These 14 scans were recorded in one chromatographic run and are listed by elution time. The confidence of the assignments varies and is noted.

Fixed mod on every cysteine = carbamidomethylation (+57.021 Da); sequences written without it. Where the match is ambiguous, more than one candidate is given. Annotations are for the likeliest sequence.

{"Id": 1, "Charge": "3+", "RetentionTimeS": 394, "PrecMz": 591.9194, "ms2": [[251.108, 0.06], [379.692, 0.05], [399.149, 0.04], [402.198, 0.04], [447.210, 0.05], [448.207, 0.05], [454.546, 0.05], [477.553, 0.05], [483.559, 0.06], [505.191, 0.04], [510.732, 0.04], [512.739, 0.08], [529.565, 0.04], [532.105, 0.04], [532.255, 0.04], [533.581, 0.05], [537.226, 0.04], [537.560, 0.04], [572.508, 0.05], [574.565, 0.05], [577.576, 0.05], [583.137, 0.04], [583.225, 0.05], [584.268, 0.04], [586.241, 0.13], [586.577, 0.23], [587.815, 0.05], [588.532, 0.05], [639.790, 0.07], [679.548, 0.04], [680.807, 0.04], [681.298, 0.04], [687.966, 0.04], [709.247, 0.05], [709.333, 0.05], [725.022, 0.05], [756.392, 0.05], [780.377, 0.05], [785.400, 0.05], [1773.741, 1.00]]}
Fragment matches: y6 at 709.33; y8^2+ at 447.21; y13^2+ at 680.81; b7 at 709.25; precursor-NH3^3+ at 586.24; precursor at 1773.74; precursor-NH3^3+ isotope at 586.58
Possible peptides:
- N(-nh3)NDSHSAATPSHSISHE (20%)
- NN(-nh3)DSHSAATPSHSISHE (20%)
Same sequence; the site is what is uncertain.
Observed mass: 1772.736 Da

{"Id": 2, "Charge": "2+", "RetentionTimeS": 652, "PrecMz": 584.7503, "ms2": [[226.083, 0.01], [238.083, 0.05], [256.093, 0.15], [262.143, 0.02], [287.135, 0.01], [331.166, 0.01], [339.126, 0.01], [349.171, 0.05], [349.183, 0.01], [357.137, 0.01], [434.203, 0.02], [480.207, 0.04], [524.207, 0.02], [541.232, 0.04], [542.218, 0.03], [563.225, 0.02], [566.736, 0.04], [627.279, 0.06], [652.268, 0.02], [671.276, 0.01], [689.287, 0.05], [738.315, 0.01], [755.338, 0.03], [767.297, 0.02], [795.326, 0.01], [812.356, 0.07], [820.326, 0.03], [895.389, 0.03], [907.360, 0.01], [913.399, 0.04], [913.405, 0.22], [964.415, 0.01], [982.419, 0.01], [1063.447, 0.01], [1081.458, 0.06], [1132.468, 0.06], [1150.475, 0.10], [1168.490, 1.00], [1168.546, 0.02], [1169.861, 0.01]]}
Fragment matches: y2 at 262.14; y3 at 349.17; y4 at 480.21; y5 at 627.28; y6 at 755.34; y7 at 812.36; y8 at 913.41; y9 at 982.42; b3 at 256.09; b4 at 357.14; b6 at 542.22; b7 at 689.29; b8 at 820.33; b9 at 907.36; y6-NH3 at 738.32; y7-NH3 at 795.33; y8-H2O at 895.39; y9-H2O at 964.42; b3-H2O at 238.08; b4-H2O at 339.13; b6-H2O at 524.21; b7-H2O at 671.28; precursor at 1168.49; internal-TGQ at 287.14; internal-TGQF at 434.20
Possible peptides:
- DAS(-h2o)TGQFMSDK (85%)
Chemical formula: C48H73N13O19S | Share of listed intensity explained: 81% | Cleavages seen: 8 of 10 | Observed mass: 1167.486 Da

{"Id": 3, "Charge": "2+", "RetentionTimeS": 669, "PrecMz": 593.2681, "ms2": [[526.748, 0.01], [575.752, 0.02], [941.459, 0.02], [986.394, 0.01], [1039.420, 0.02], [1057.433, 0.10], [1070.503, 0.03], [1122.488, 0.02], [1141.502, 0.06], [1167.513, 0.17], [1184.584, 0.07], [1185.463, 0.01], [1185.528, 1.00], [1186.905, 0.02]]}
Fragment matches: y9 at 941.46; y10 at 1070.50; b10 at 1039.42; y10-H2O^2+ at 526.75; precursor at 1185.53
Possible peptides:
- DETVIVEGSAK plus a calcium ion in place of two protons (+37.947 Da), site not determined (40%)
Observed mass: 1184.522 Da

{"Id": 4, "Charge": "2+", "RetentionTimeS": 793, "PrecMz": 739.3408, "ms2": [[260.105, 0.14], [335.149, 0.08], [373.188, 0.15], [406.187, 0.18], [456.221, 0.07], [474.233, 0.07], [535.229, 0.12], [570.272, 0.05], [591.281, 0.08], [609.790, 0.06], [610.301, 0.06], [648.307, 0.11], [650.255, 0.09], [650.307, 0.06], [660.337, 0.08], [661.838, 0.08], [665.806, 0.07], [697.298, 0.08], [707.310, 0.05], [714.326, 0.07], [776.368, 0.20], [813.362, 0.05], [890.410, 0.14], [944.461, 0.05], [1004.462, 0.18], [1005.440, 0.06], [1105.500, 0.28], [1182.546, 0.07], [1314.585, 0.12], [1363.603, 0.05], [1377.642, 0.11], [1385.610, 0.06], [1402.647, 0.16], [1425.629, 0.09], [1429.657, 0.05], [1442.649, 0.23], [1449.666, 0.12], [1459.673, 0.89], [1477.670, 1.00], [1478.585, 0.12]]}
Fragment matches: y2 at 335.15; y3 at 406.19; y4 at 535.23; y5 at 648.31; y6 at 776.37; y7 at 890.41; y8 at 1004.46; y9 at 1105.50; y10^2+ at 609.79; b2 at 260.11; b3 at 373.19; b4 at 474.23; y11-H2O at 1402.65; b4-H2O at 456.22; b5-H2O at 570.27; b7-NH3 at 813.36
Possible peptides:
- GW(ox)ITNNQIEACR (75%)
Observed mass: 1476.667 Da

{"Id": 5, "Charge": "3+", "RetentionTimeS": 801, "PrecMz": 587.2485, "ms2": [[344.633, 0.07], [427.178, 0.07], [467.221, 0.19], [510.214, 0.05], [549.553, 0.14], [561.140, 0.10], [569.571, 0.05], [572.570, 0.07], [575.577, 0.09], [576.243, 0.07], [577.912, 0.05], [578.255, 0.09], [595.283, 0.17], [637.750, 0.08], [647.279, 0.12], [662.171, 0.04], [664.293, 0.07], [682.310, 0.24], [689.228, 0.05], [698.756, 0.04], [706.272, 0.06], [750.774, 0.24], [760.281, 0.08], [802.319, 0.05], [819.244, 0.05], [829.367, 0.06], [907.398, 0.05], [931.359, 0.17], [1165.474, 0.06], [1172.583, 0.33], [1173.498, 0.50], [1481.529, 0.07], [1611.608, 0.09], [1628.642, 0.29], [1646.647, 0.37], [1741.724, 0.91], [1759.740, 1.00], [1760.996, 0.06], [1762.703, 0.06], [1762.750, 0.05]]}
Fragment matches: y3 at 467.22; y4 at 595.28; y5 at 682.31; y6 at 829.37; y9^2+ at 637.75; y12 at 1646.65; y12^3+ at 549.55; b6 at 802.32; b7 at 931.36; b9 at 1165.47; y4-NH3 at 578.26; y5-H2O at 664.29; y11-H2O^2+ at 750.77; y12-H2O at 1628.64; precursor at 1759.74; internal-DEYE(al) at 561.14
Possible peptides:
- LKDEYEEFSQEYR and an aluminium ion in place of three protons (+23.958 Da), position not fixed by the fragments (90%)
Species: Akkermansia muciniphila | Observed mass: 1758.724 Da

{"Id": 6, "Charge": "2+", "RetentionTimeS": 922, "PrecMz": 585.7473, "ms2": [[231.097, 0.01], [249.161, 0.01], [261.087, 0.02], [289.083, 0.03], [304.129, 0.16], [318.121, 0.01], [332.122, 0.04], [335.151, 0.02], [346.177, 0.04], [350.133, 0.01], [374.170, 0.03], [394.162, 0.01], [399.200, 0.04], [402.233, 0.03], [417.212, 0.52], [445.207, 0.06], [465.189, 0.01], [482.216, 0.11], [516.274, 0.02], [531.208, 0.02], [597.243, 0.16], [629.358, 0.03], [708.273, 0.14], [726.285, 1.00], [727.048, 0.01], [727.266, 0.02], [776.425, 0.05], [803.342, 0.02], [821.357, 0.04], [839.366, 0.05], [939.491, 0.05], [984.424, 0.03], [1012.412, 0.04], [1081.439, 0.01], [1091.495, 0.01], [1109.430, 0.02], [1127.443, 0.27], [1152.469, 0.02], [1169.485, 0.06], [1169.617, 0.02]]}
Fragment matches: y2 at 335.15; y3 at 482.22; y4 at 597.24; y5 at 726.29; y6 at 839.37; b3 at 332.12; b4 at 445.21; y2-NH3 at 318.12; y3-NH3 at 465.19; y5-H2O at 708.27; y6-H2O at 821.36; y7-H2O at 984.42; y8-H2O at 1081.44; a3 at 304.13; a4 at 417.21; internal-D(-h2o)Y at 261.09; internal-D(-h2o)YI at 374.17
Possible peptides:
- AD(-h2o)YIEDFCR (75%)
Observed mass: 1169.480 Da

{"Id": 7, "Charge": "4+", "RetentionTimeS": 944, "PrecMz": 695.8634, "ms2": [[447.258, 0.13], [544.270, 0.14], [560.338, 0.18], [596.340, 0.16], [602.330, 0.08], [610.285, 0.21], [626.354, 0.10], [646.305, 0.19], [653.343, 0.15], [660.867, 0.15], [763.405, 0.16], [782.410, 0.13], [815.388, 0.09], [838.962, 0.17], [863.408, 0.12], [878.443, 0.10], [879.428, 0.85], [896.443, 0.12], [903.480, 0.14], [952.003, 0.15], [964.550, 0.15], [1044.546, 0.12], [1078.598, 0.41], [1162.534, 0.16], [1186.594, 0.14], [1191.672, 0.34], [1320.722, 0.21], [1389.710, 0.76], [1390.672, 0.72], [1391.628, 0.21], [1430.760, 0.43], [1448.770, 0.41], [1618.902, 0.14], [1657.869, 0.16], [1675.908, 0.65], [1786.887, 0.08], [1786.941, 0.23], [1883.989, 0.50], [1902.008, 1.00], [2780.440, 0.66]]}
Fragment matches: y4 at 447.26; y5 at 560.34; y9 at 964.55; y10 at 1078.60; y11 at 1191.67; y11^2+ at 596.34; y12 at 1320.72; y12^2+ at 660.87; y13 at 1448.77; y15 at 1618.90; y16 at 1675.91; y17^3+ at 602.33; y18 at 1902.01; b7 at 782.41; b8 at 879.43; b11 at 1162.53; b12^2+ at 610.29; y13-H2O at 1430.76; y17-H2O at 1786.94; y18-H2O at 1883.99; b10-H2O^2+ at 544.27
Possible peptides:
- AVRPTEQN(-nh3)PEGGIQEINGPIHISNVK (65%)
Observed mass: 2779.424 Da

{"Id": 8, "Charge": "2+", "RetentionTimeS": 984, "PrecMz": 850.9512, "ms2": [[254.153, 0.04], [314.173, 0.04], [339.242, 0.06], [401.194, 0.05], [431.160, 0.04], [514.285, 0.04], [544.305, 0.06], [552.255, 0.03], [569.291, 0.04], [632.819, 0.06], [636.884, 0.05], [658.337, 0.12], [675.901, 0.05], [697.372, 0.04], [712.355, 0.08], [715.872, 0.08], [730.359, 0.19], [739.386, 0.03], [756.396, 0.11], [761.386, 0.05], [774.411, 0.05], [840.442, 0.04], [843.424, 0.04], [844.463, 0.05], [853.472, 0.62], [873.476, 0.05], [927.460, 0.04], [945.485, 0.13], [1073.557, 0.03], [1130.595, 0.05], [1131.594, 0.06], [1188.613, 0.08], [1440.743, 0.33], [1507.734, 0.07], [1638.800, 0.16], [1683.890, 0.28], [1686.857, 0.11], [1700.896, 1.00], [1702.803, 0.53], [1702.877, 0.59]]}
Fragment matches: nothing assigned
Possible peptides: unknown
Observed mass: 1699.888 Da

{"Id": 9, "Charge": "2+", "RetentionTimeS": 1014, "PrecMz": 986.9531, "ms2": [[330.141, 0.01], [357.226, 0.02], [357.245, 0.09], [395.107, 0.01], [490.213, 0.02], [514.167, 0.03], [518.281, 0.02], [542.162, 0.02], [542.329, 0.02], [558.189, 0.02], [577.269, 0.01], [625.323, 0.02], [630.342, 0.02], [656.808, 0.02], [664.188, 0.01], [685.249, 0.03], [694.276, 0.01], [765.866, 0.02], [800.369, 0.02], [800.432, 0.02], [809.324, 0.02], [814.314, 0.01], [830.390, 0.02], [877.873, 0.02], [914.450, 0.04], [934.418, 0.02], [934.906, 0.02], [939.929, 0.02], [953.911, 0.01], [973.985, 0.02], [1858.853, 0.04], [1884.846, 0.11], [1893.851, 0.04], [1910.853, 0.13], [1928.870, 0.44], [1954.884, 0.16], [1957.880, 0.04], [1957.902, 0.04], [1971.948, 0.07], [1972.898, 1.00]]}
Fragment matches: y3 at 357.25; y5 at 542.33; y11^2+ at 656.81; y16 at 1858.85; b3 at 330.14; precursor at 1972.90
Possible peptides:
- NNTMTVQFVDEQGQPIK with an aluminium ion in place of three protons (+23.958 Da) (unlocalised) (40%)
Observed mass: 1971.892 Da

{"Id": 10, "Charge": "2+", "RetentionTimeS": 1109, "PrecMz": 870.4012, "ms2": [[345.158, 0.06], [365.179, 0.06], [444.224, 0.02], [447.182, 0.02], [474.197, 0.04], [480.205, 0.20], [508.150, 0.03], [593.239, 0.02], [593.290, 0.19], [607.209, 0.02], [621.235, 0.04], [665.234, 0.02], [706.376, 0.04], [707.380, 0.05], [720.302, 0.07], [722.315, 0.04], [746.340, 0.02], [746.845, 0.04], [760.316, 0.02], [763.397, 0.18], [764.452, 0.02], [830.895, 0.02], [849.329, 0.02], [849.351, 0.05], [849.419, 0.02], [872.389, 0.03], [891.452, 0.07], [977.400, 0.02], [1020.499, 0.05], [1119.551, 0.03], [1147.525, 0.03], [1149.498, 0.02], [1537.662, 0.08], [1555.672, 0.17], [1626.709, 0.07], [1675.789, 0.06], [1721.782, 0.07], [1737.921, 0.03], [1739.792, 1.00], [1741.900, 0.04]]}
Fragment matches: y2 at 365.18; y3 at 480.21; y4 at 593.29; y5 at 706.38; y6 at 763.40; y7 at 891.45; y8 at 1020.50; y9 at 1119.55; y12 at 1555.67; y13 at 1626.71; b3 at 345.16; b4 at 474.20; b5 at 621.24; b6 at 720.30; b7 at 849.35; b8 at 977.40; b10 at 1147.53; y12-H2O at 1537.66; a5 at 593.24; precursor at 1739.79; internal-ACEM(ox) at 508.15
Possible peptides:
- IACEM(ox)VEQGLIDW(diox)K (90%)
Chemical formula: C74H118N18O26S2 | Share of listed intensity explained: 83% | Cleavages seen: 12 of 13 | Species: Akkermansia muciniphila | Observed mass: 1738.788 Da

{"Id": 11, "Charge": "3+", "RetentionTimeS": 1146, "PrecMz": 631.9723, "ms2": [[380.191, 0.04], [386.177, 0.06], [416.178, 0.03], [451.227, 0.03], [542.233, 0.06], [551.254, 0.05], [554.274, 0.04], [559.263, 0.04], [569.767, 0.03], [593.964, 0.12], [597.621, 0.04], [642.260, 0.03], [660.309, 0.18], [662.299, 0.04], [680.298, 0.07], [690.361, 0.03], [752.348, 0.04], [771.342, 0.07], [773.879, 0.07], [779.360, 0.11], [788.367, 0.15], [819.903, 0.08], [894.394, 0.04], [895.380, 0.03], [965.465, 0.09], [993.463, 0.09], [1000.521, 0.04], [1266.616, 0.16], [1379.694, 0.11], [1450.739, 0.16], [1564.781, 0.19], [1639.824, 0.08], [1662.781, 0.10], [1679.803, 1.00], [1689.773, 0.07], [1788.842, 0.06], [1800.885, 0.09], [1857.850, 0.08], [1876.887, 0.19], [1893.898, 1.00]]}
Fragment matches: y4 at 559.26; y5 at 660.31; y6 at 788.37; y7^2+ at 451.23; y8 at 1000.52; y10 at 1266.62; y11 at 1379.69; y11^2+ at 690.36; y12 at 1450.74; y13 at 1564.78; y14 at 1679.80; b8 at 894.39; b9 at 993.46; y4-NH3 at 542.23; y6-NH3 at 771.34; y6-NH3^2+ at 386.18; y13-H2O^2+ at 773.88; y14-NH3 at 1662.78; a9 at 965.47; precursor at 1893.90; internal-LHE at 380.19
Possible peptides:
- DVDNALHEVIQTW(diox)GHK (85%)
Chemical formula: C82H124N24O28 | Share of listed intensity explained: 74% | Cleavages seen: 10 of 15 | Species: Akkermansia muciniphila | Observed mass: 1892.895 Da

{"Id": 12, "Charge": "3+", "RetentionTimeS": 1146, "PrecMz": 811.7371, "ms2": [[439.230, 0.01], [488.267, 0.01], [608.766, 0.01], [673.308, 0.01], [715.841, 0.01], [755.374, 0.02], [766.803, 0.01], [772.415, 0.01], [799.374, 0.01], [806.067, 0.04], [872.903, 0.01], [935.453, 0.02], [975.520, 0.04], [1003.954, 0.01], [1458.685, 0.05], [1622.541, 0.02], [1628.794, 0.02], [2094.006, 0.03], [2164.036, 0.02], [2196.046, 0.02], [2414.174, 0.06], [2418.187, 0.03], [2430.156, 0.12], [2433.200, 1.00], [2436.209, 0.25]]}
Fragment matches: y9 at 975.52; y9^2+ at 488.27; y21 at 2164.04; b14^2+ at 673.31; b15 at 1458.69; precursor-NH3^3+ at 806.07; precursor at 2433.20
Possible peptides:
- GIVASHALAEGDSVIPAGVNLNYK plus a calcium ion in place of two protons (+37.947 Da), site not determined (40%)
Observed mass: 2432.189 Da

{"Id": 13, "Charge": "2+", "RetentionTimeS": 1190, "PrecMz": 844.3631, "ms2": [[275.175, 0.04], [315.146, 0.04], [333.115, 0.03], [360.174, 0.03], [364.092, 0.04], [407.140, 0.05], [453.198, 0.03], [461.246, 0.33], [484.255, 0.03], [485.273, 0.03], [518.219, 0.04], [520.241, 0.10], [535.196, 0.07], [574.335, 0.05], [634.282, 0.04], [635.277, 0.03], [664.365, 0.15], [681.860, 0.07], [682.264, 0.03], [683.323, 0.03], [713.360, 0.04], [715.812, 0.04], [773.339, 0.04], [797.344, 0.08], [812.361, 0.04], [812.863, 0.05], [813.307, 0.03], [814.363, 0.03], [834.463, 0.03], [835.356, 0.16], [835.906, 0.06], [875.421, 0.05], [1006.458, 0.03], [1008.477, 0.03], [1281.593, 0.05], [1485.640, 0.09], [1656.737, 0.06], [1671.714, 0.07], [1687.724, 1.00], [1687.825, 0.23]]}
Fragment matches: y2 at 275.18; y3 at 461.25; y4 at 574.34; y7 at 875.42; y8 at 1006.46; y10 at 1281.59; y12 at 1485.64; b4 at 407.14; b5 at 535.20; b6 at 682.26; b7 at 813.31; precursor-CH4SO^2+ at 812.36; precursor-H2O^2+ at 835.36; precursor at 1687.72; precursor-CH4SO^2+ isotope at 812.86
Possible peptides:
- AMGM(ox)QFMDDAIWQK (70%)
- SMGMQFMDDAIWQK (30%)
More than one sequence is compatible with the scan.
Observed mass: 1686.712 Da

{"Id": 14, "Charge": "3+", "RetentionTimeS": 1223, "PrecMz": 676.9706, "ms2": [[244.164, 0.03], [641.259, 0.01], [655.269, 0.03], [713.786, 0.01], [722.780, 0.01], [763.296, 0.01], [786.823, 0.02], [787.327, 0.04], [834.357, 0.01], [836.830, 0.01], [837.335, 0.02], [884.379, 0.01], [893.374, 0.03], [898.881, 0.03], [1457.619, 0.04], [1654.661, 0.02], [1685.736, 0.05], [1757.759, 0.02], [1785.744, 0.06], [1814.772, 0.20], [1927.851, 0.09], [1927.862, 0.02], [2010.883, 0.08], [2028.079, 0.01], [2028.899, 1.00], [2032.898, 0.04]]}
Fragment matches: y2 at 244.16; y12 at 1457.62; y13^2+ at 786.82; y14 at 1685.74; y15 at 1814.77; y16 at 1927.86; b15 at 1785.74; y14-H2O^2+ at 834.36; y15-H2O^2+ at 898.88; b14-H2O at 1654.66; a15 at 1757.76; precursor at 2028.90
Possible peptides:
- TLELDDNDNLQDTFIPK plus a calcium ion in place of two protons (+37.947 Da), site not determined (40%)
Observed mass: 2027.890 Da

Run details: Source species: Akkermansia muciniphila ATCC BAA-835. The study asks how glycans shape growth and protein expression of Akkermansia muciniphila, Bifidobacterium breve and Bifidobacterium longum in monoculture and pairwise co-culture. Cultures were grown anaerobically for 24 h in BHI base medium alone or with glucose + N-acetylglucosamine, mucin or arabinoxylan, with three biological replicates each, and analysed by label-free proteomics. The sample: strain: ATCC BAA-835; treatment: monoculture; medium: BHI base medium; material: cell pellet; time: 24 h. The proteins were cleaved with trypsin. The mass spectrometer used for acquisition was timsTOF Pro.